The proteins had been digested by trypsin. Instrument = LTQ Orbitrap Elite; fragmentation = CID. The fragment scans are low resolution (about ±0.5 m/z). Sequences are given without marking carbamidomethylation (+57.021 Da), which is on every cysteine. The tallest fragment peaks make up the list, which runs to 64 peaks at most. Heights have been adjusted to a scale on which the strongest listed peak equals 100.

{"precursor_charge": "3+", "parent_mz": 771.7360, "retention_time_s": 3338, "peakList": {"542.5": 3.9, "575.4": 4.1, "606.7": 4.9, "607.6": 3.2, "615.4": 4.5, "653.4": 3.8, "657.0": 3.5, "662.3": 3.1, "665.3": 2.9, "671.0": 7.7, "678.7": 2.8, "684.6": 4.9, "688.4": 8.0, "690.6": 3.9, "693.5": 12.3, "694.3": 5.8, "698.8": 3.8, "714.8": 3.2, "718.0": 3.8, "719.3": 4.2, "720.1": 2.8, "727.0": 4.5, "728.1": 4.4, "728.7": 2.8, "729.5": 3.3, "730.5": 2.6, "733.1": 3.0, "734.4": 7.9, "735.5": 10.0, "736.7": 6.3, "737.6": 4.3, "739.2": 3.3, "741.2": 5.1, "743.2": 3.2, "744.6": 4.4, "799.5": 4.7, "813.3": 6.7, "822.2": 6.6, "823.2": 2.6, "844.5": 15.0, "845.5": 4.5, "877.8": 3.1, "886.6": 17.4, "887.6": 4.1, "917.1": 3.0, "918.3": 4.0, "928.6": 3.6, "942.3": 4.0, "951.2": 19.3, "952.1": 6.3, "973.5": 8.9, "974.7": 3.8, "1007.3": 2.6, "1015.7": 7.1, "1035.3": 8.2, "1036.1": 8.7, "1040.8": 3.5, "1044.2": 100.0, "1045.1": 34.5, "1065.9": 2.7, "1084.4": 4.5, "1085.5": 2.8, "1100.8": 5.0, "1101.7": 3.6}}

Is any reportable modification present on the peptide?
No.

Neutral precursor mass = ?
Neutral mass = 3 × (m/z − 1.00728) = 2312.186 Da.

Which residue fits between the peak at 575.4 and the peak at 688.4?
The spacing of 113.0 matches leucine or isoleucine (L/I), whose residue mass is 113.1.

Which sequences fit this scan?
{"LLGEEEEQRQQEGVIVELSK": 0.99}

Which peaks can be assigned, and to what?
{"575.4": "y5", "688.4": "y6", "693.5": "y12^2+", "735.5": "b12^2+", "844.5": "y8", "845.5": "y8 M+1", "886.6": "y15^2+", "951.2": "y16^2+", "973.5": "y9", "1035.3": "y18-H2O^2+ or y18-NH3^2+", "1044.2": "y18^2+"}

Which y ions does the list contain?
y5, y6, y8, y9, y12, y15, y16 and y18.

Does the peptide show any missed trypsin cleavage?
The number of missed sites is 1: after R9.

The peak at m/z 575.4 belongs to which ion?
mz=575.4; ion=y5; description=the last 5 residues (VELSK), charge 1+

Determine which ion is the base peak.
The peak at m/z 1044.2 comes from y18^2+, that is, the last 18 residues (GEEEEQRQQEGVIVELSK), charge 2+.